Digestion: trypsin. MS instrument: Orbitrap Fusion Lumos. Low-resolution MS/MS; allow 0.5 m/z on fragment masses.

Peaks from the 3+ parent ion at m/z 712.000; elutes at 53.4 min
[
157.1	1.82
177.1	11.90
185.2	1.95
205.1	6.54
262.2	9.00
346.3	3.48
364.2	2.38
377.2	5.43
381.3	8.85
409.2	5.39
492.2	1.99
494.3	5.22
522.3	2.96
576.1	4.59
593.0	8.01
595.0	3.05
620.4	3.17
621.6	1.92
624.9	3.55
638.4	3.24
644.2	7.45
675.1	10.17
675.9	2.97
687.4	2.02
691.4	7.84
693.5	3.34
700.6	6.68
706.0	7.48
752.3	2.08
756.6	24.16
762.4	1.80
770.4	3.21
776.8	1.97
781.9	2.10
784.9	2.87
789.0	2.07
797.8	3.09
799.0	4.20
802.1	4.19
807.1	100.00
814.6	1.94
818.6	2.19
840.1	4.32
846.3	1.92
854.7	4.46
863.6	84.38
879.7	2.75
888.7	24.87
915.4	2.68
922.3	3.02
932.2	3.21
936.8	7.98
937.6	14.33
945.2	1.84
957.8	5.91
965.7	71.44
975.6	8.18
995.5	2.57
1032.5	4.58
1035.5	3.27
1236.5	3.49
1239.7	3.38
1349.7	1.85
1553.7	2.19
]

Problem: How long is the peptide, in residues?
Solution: 18 amino acid residues.

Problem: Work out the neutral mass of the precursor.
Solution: (m/z − 1.00728) × 3 = 2132.978 Da.

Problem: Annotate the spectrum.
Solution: 377.2 = y3 +AMR; 492.2 = y4 +D; 620.4 = y5 +K; 691.4 = y6 +A; 346.3 = y6^2; 1032.5 = y9 +PED; 595.0 = y10^2 +R; 675.1 = y11^2 +C(+57.02); 756.6 = y12^2 +Y; 807.1 = y13^2 +T; 863.6 = y14^2 +I; 965.7 = y16^2 +GF; 205.1 = b2 +GF; 262.2 = b3 +G; 409.2 = b4 +F; 522.3 = b5 +I; 879.7 = b15^2; 157.1 = y1-18; 177.1 = a2; 381.3 = a4; 494.3 = a5

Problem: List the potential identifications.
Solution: GFGFITYC(+57.02)RPEDAKDAMR (99%)